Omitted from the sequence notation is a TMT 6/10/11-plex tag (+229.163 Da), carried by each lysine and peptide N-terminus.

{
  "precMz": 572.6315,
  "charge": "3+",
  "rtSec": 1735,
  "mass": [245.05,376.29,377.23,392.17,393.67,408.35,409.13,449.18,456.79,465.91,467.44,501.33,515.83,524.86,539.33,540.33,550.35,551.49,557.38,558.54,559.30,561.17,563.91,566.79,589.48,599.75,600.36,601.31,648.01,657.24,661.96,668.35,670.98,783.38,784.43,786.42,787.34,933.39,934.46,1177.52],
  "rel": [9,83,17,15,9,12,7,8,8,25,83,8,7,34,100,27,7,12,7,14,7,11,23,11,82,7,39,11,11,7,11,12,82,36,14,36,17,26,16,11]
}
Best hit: AAEVWM[+15.9949]DEYK
Certainty: high, 99%
Could also be: -
Mods: oxidation on M6
Molecular formula: C72[13C]8H120N14[15N]2O23S
Monoisotopic mass: 1714.8642 Da
Matched intensity: 85%
Cleavages seen: 7 of 9
Identified fragments:
| m/z | ion |
|---|---|
| 376.29 | y_1 |
| 377.23 | y_1 13C |
| 392.17 | y_4²⁺ |
| 393.67 | b_5²⁺ |
| 456.79 | y_5-H2O²⁺ |
| 465.91 | y_5²⁺ |
| 467.44 | b_6²⁺ |
| 501.33 | b_3 |
| 515.83 | b_7-H2O²⁺ |
| 524.86 | b_7²⁺ |
| 539.33 | y_2 |
| 540.33 | y_2 13C |
| 566.79 | prec-H2O³⁺ |
| 589.48 | b_8²⁺ |
| 600.36 | b_4 |
| 601.31 | b_4 13C |
| 661.96 | b_9-H2O²⁺ |
| 668.35 | y_3 |
| 670.98 | b_9²⁺ |
| 783.38 | y_4 |
| 784.43 | y_4 13C |
| 786.42 | b_5 |
| 787.34 | b_5 13C |
| 933.39 | b_6 |
| 934.46 | b_6 13C |
| 1177.52 | b_8 |

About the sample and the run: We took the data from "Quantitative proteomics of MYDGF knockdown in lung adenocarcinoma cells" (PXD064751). organism=Homo sapiens. Proteins were subjected to digestion with trypsin. Acquired on Orbitrap Fusion Lumos with CID. Low-resolution MS/MS; allow 0.5 m/z on fragment masses.